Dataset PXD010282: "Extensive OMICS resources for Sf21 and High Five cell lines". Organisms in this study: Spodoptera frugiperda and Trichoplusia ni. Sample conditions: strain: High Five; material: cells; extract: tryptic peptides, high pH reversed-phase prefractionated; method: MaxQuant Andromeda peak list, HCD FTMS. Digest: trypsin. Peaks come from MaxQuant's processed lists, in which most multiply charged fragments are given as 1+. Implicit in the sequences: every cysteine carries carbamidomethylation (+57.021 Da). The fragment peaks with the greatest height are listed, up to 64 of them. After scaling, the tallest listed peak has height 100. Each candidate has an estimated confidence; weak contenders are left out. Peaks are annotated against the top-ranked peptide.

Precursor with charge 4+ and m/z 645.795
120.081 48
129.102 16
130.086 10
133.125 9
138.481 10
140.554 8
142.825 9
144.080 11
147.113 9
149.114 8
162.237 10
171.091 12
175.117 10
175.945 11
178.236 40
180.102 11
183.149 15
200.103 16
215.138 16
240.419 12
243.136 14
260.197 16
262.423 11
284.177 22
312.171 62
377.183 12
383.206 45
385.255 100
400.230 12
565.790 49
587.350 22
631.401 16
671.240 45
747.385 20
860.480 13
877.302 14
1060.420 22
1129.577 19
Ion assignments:
120.081  immonium F
671.240  b6
1060.420  b9
587.350  y6
747.385  y7
1129.577  y11
129.102  y1-H2O
860.480  y8
130.086  y1-NH3
147.113  y1
Candidate: DMHGETPYEIMFGPDICGPGTKK 90%
Molecular formula: C112H170N28O36S3
Bonds covered: 7 of 22
Observed mass: 2579.151 Da